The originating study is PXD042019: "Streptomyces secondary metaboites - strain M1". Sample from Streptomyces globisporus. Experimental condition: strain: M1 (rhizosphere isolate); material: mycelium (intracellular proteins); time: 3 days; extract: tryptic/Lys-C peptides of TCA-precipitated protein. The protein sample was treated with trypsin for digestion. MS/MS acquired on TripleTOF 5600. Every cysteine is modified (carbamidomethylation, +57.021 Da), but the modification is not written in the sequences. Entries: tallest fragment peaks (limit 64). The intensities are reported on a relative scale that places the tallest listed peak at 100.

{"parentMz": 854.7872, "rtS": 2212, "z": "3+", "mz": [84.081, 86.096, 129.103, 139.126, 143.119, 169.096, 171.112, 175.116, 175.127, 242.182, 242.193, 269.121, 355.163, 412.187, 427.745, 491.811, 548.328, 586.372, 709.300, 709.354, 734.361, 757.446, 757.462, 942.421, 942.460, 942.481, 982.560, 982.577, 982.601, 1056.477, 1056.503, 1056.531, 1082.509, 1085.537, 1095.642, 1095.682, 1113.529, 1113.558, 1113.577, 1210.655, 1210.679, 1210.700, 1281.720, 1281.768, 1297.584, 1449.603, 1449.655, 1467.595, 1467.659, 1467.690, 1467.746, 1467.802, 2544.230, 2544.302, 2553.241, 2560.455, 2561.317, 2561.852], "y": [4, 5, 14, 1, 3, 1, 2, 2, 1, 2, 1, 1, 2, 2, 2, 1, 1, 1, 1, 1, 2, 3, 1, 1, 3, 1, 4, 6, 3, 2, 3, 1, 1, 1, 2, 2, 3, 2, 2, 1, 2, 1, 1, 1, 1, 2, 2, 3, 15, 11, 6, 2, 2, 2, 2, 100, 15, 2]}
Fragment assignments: 84.081 Imm-K-NH3, 86.096 Imm-L/I, 143.119 a(2), 171.112 b(2), 175.116 y(1), 427.745 y(8)^2, 548.328 y(10)^2, 586.372 y(5), 757.446 y(7), 942.460 b(9), 982.577 y(9), 1056.503 b(10), 1085.537 a(11), 1095.682 y(10), 1113.529 b(11), 1210.700 y(11), 1281.720 y(12), 1449.655 b(15)-H2O, 1467.690 b(15)
Putative peptide: GLSQGDRVENGPAADIKPGNNLALR (prob. 0.99)
Theoretical neutral mass: 2561.3310 Da; Mass error: +3.4 ppm; Share of listed intensity explained: 21%; Backbone bonds with an ion: 12 of 24; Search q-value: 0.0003; Protein match: Large ribosomal subunit protein uL2 (rplB, A0ABN8UUH1); Observed mass: 2561.340 Da